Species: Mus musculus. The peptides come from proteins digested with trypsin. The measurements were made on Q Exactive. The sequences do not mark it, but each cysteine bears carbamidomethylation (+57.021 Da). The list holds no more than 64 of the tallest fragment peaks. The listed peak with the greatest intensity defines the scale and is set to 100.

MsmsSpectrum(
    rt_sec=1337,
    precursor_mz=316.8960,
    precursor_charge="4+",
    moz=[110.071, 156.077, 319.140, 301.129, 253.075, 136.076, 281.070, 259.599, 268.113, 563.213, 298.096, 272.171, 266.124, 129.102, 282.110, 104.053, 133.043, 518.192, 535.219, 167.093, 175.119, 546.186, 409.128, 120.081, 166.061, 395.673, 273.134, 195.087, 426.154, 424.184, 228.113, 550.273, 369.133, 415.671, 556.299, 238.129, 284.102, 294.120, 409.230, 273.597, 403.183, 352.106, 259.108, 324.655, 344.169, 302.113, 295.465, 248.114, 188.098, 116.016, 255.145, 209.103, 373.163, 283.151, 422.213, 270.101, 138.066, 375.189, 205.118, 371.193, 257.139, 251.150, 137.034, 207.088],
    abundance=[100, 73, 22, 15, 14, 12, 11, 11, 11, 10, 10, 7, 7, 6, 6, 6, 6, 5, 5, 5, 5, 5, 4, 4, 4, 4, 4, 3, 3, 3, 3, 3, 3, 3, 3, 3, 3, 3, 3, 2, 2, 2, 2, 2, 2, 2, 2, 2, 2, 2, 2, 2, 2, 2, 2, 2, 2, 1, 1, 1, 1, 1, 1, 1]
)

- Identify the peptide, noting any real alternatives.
  * CHAGHLNGVYH (confidence 99%)

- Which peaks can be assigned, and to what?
  110.071 -> H immonium; 156.077 -> y1; 319.140 -> y2; 301.129 -> y2-H2O; 136.076 -> Y immonium; 563.213 -> b5; 298.096 -> b2; 266.124 -> int(HAG); 282.110 -> b5^2; 133.043 -> a1; 535.219 -> a5; 167.093 -> int(GH-CO); 395.673 -> b7^2; 195.087 -> int(GH); 426.154 -> b4; 424.184 -> b8^2; 369.133 -> b3; 415.671 -> b8-NH3^2; 403.183 -> int(HAGH); 209.103 -> int(HA); 422.213 -> int(GHLN); 270.101 -> a2; 138.066 -> y1-H2O; 251.150 -> int(HL)

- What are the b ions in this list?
  b2, b3, b4, b5, b7 and b8.